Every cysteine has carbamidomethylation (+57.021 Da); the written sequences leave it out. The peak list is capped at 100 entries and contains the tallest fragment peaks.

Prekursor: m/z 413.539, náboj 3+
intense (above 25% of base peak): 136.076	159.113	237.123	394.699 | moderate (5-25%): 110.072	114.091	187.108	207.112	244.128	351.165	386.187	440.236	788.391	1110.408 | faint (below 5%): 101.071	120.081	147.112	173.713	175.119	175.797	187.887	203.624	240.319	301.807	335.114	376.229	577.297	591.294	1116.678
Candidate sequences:
1. SVTYPNHHQR | confident
Formula: C53H79N19O16; Monoisotopic mass: 1237.5952 Da; Bonds covered: 5 of 9; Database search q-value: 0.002; From protein: Zona pellucida sperm-binding protein 2 (ZP2, P42099); Position in protein: 581-590; Precursor neutral mass: 1237.595 Da; Termini: one end was not made by the enzyme; Stretches of unproven order: S1-V2, T3-Y4, P5-N6, H8-Q9
Fragment assignments:
101.071 → Imm-Q
110.072 → Imm-H
136.076 → Imm-Y
159.113 → a2+
175.119 → y1+
187.108 → b2+
386.187 → y6-NH3++
394.699 → y6++
440.236 → y3+
577.297 → y4+
788.391 → y6+

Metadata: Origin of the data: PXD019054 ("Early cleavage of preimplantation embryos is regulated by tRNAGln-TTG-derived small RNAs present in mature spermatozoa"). Source species: Sus scrofa domesticus. Sample conditions: material: mature oocyte lysate; extract: RNA pull-down eluate. Digestion enzyme: trypsin. The experiment used Q Exactive HF as its mass spectrometer.